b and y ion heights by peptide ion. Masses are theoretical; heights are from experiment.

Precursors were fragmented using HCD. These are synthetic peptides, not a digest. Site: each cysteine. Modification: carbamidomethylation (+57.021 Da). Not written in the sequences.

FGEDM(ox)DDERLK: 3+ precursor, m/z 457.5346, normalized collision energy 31
<peaks>
mz:147.113 int:20 = y1+
mz:205.097 int:19 = b2+
mz:208.653 int:1 = y3++
mz:260.197 int:5 = y2+
mz:273.174 int:10 = y4++
mz:330.687 int:6 = y5++
mz:334.140 int:2 = b3+
mz:388.201 int:3 = y6++
mz:416.298 int:9 = y3+
mz:461.719 int:23 = y7++
mz:519.232 int:35 = y8++
mz:545.341 int:19 = y4+
mz:583.753 int:18 = y9++
mz:612.264 int:100 = y10++
mz:660.367 int:14 = y5+
mz:775.394 int:15 = y6+
mz:922.430 int:3 = y7+
mz:1037.457 int:4 = y8+
</peaks>

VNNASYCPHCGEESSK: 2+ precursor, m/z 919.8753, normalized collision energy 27
<peaks>
mz:147.113 int:5 = y1+
mz:214.119 int:21 = b2+
mz:234.145 int:7 = y2+
mz:321.177 int:15 = y3+
mz:328.162 int:24 = b3+
mz:399.199 int:20 = b4+
mz:450.219 int:9 = y4+
mz:486.231 int:8 = b5+
mz:515.717 int:1 = y9++
mz:595.732 int:5 = y10++
mz:636.284 int:17 = y6+
mz:649.294 int:5 = b6+
mz:677.264 int:5 = y11++
mz:720.780 int:16 = y12++
mz:756.298 int:17 = y13++
mz:796.314 int:24 = y7+
mz:809.325 int:8 = b7+
mz:813.320 int:38 = y14++
mz:870.341 int:29 = y15++
mz:933.373 int:16 = y8+
mz:1030.426 int:100 = y9+
mz:1043.436 int:10 = b9+
mz:1190.457 int:46 = y10+
mz:1203.467 int:6 = b10+
mz:1260.488 int:2 = b11+
mz:1353.520 int:34 = y11+
mz:1389.531 int:5 = b12+
mz:1440.552 int:44 = y12+
mz:1511.589 int:11 = y13+
mz:1518.574 int:6 = b13+
mz:1625.632 int:6 = y14+
</peaks>

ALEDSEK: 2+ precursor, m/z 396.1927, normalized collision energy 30
<peaks>
mz:147.113 int:18 = y1+
mz:185.128 int:27 = b2+
mz:276.155 int:7 = y2+
mz:360.674 int:4 = y6++
mz:363.187 int:26 = y3+
mz:478.214 int:25 = y4+
mz:607.257 int:100 = y5+
mz:720.341 int:20 = y6+
</peaks>

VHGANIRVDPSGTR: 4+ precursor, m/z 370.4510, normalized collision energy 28
<peaks>
mz:167.098 int:2 = y3++
mz:175.119 int:17 = y1+
mz:237.135 int:46 = b2+
mz:259.140 int:6 = y5++
mz:276.167 int:11 = y2+
mz:294.156 int:4 = b3+
mz:321.510 int:2 = b9+++
mz:333.188 int:95 = y3+
mz:334.189 int:14 = y9+++
mz:365.193 int:4 = b4+
mz:374.714 int:12 = b7++
mz:420.220 int:30 = y4+
mz:424.248 int:3 = b8++
mz:444.238 int:2 = y8++
mz:479.236 int:5 = b5+
mz:481.762 int:100 = b9++
mz:517.273 int:4 = y5+
mz:530.288 int:12 = b10++
mz:962.517 int:2 = b9+
</peaks>

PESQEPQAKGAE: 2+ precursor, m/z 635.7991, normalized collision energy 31
<peaks>
mz:148.060 int:15 = y1+
mz:219.098 int:4 = y2+
mz:227.103 int:61 = b2+
mz:276.119 int:5 = y3+
mz:314.135 int:21 = b3+
mz:350.685 int:2 = y7++
mz:404.214 int:27 = y4+
mz:442.193 int:18 = b4+
mz:475.251 int:20 = y5+
mz:522.751 int:1 = y10++
mz:526.754 int:16 = b10++
mz:562.273 int:19 = b11++
mz:571.236 int:54 = b5+
mz:587.273 int:1 = y11++
mz:603.310 int:4 = y6+
mz:668.289 int:3 = b6+
mz:700.362 int:100 = y7+
mz:796.347 int:8 = b7+
mz:829.405 int:14 = y8+
mz:867.384 int:15 = b8+
mz:957.464 int:5 = y9+
mz:995.479 int:5 = b9+
mz:1044.496 int:44 = y10+
mz:1052.501 int:2 = b10+
mz:1123.538 int:3 = b11+
mz:1173.538 int:14 = y11+
</peaks>

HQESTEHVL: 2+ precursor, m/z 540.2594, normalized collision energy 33
<peaks>
mz:132.102 int:3 = y1+
mz:231.170 int:10 = y2+
mz:266.125 int:18 = b2+
mz:368.229 int:6 = y3+
mz:425.178 int:100 = b7++
mz:474.712 int:17 = b8++
mz:583.247 int:4 = b5+
mz:712.290 int:83 = b6+
mz:814.394 int:5 = y7+
mz:849.349 int:18 = b7+
</peaks>

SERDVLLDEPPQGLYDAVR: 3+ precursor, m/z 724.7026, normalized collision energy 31
<peaks>
mz:175.119 int:5 = y1+
mz:345.224 int:9 = y3+
mz:460.251 int:4 = y4+
mz:464.740 int:2 = b8++
mz:488.210 int:2 = b4+
mz:509.769 int:19 = y9++
mz:558.296 int:100 = y10++
mz:587.278 int:5 = b5+
mz:623.315 int:9 = y5+
mz:700.362 int:16 = b6+
mz:718.854 int:1 = b13++
mz:736.399 int:4 = y6+
mz:793.420 int:21 = y7+
mz:813.446 int:11 = b7+
mz:921.479 int:8 = y8+
mz:928.473 int:34 = b8+
mz:1018.532 int:37 = y9+
mz:1057.516 int:50 = b9+
mz:1115.584 int:13 = y10+
mz:1154.569 int:1 = b10+
mz:1359.654 int:1 = y12+
</peaks>

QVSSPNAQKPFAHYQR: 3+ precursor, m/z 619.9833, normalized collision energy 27
<peaks>
mz:175.119 int:4 = y1+
mz:228.134 int:13 = b2+
mz:302.154 int:2 = y4++
mz:303.178 int:2 = y2+
mz:315.166 int:2 = b3+
mz:411.206 int:4 = y6++
mz:459.733 int:17 = y7++
mz:466.241 int:5 = y3+
mz:470.746 int:2 = b9++
mz:499.251 int:2 = b5+
mz:523.780 int:8 = y8++
mz:587.809 int:3 = y9++
mz:603.300 int:7 = y4+
mz:623.328 int:10 = y10++
mz:674.337 int:6 = y5+
mz:680.349 int:7 = y11++
mz:728.876 int:74 = y12++
mz:772.392 int:16 = y13++
mz:815.908 int:100 = y14++
mz:821.405 int:3 = y6+
mz:865.442 int:7 = y15++
mz:918.458 int:43 = y7+
mz:1046.553 int:6 = y8+
</peaks>

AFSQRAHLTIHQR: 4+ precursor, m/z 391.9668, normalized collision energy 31
<peaks>
mz:175.119 int:45 = y1+
mz:219.113 int:13 = b2+
mz:220.622 int:34 = y3++
mz:303.178 int:40 = y2+
mz:327.688 int:11 = y5++
mz:338.182 int:3 = b9+++
mz:384.230 int:14 = y6++
mz:399.704 int:3 = b7++
mz:420.574 int:6 = y10+++
mz:440.236 int:97 = y3+
mz:449.585 int:40 = y11+++
mz:452.759 int:5 = y7++
mz:456.246 int:2 = b8++
mz:488.278 int:7 = y8++
mz:498.608 int:9 = y12+++
mz:506.770 int:2 = b9++
mz:553.320 int:68 = y4+
mz:566.328 int:7 = y9++
mz:590.305 int:6 = b5+
mz:630.358 int:9 = y10++
mz:654.368 int:100 = y5+
mz:661.342 int:2 = b6+
mz:673.874 int:28 = y11++
mz:767.452 int:25 = y6+
mz:798.401 int:1 = b7+
mz:904.511 int:2 = y7+
mz:975.548 int:1 = y8+
</peaks>

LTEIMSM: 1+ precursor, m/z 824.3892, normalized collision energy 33
<peaks>
mz:215.139 int:35 = b2+
mz:237.090 int:19 = y2+
mz:344.182 int:100 = b3+
mz:368.131 int:7 = y3+
mz:457.266 int:22 = b4+
mz:588.306 int:2 = b5+
</peaks>

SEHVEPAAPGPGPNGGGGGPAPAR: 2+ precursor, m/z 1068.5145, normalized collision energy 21
<peaks>
mz:175.119 int:3 = y1+
mz:343.209 int:7 = y3+
mz:354.141 int:10 = b3+
mz:453.209 int:26 = b4+
mz:568.320 int:2 = y6+
mz:582.252 int:91 = b5+
mz:625.342 int:2 = y7+
mz:679.305 int:2 = b6+
mz:682.363 int:2 = y8+
mz:739.385 int:2 = y9+
mz:750.342 int:16 = b7+
mz:777.892 int:9 = y19++
mz:796.406 int:4 = y10+
mz:821.379 int:100 = b8+
mz:842.414 int:6 = y20++
mz:891.948 int:7 = y21++
mz:918.432 int:3 = b9+
mz:960.477 int:45 = y22++
mz:975.453 int:6 = b10+
mz:1007.502 int:3 = y12+
mz:1161.576 int:8 = y14+
mz:1218.597 int:3 = y15+
mz:1315.650 int:100 = y16+
mz:1386.687 int:14 = y17+
mz:1457.724 int:2 = y18+
mz:1554.777 int:60 = y19+
mz:1625.730 int:2 = b19+
mz:1683.820 int:14 = y20+
mz:1793.820 int:2 = b21+
</peaks>